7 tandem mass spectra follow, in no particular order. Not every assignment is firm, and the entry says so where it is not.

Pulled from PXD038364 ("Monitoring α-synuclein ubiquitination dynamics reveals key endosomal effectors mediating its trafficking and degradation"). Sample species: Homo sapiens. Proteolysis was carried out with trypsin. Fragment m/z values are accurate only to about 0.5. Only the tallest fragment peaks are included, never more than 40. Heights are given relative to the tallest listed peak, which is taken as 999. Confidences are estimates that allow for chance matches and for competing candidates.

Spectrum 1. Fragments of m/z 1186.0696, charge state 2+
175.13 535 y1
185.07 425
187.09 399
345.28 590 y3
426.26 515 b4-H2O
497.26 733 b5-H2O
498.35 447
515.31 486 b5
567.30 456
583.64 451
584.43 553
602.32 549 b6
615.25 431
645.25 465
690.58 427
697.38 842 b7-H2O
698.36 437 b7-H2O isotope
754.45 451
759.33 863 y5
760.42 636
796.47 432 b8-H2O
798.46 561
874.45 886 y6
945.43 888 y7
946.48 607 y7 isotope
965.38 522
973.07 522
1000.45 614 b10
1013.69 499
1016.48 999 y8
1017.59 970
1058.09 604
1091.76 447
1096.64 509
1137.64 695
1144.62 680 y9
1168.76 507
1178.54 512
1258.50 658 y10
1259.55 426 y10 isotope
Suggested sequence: ESLNASIVDAINQAADC[+125.0477]WGIR [90%]
Precursor neutral mass: 2370.125 Da

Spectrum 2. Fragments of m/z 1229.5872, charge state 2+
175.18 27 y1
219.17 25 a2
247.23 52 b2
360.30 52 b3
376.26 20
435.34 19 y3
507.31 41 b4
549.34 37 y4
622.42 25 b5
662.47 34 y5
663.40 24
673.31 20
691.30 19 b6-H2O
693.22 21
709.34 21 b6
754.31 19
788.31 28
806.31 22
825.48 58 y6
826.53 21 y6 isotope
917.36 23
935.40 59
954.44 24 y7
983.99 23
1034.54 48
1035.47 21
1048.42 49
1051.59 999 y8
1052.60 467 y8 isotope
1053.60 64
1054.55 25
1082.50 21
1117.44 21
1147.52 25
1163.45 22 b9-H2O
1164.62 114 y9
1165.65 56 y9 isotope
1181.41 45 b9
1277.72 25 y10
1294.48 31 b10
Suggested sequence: VFIM[+15.9949]DSC[+125.0477]DELIPEYLNFIR [90%]
Precursor neutral mass: 2457.160 Da

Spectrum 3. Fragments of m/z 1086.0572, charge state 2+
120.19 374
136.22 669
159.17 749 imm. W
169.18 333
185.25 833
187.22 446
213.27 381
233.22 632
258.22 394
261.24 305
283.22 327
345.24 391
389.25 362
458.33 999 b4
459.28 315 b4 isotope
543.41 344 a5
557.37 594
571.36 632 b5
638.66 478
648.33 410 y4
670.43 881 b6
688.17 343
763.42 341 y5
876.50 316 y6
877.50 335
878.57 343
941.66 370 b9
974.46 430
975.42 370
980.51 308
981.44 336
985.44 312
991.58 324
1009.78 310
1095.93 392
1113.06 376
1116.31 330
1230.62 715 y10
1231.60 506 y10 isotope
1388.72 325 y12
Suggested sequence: ISEQIVIGTPGTVLDWC[+125.0477]SK [90%]
Precursor neutral mass: 2170.100 Da

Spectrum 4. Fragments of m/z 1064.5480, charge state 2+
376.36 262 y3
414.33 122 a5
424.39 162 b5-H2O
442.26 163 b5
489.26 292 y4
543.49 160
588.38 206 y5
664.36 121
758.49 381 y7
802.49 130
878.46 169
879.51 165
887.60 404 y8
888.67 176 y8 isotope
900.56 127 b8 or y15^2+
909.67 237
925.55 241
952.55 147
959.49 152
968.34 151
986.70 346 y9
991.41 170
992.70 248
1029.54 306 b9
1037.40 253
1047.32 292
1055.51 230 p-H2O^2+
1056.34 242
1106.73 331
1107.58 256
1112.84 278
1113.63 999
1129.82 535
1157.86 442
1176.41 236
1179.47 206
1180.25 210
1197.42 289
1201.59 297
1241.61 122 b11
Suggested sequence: LGGTIDDC[+125.0477]ELVEGLVLTQK [90%]
Precursor neutral mass: 2127.081 Da

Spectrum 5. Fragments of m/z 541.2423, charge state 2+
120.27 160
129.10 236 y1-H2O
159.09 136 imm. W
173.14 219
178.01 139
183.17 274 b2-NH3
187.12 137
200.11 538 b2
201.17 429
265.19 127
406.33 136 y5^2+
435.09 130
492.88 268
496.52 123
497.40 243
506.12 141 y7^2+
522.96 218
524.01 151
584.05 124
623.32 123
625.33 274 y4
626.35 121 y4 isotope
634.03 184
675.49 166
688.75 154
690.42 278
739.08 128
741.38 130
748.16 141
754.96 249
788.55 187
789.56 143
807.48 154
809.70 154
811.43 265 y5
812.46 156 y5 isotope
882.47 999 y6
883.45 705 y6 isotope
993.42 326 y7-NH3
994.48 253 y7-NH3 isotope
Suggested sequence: AQAWC[+125.0477]YSK [90%]
Precursor neutral mass: 1080.470 Da

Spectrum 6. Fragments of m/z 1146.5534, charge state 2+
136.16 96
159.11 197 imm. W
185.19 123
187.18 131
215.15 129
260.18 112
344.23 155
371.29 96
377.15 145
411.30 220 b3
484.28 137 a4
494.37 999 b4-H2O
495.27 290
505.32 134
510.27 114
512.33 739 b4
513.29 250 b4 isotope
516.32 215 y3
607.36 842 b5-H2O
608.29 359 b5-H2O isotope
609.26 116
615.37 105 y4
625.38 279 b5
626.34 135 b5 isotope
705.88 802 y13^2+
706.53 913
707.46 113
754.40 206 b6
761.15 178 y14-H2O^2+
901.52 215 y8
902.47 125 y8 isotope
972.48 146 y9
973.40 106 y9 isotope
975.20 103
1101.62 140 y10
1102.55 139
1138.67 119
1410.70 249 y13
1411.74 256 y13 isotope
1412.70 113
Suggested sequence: [-17.0265]-QIWTLEQPPDEAGSAAVC[+125.0477]LR [90%]
Precursor neutral mass: 2291.092 Da

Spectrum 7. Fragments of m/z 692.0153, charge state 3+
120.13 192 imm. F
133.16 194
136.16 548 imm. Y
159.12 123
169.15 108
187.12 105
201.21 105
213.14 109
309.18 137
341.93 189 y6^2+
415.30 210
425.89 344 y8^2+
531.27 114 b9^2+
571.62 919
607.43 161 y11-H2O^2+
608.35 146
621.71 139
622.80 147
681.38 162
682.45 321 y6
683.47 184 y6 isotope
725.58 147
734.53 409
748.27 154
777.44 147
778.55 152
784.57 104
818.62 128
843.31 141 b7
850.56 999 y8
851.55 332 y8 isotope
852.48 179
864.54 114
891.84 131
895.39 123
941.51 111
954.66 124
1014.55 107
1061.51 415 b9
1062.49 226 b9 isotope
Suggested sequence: SNC[+125.0477]KPSTFAYPAPLEVPK [60%]
Precursor neutral mass: 2073.024 Da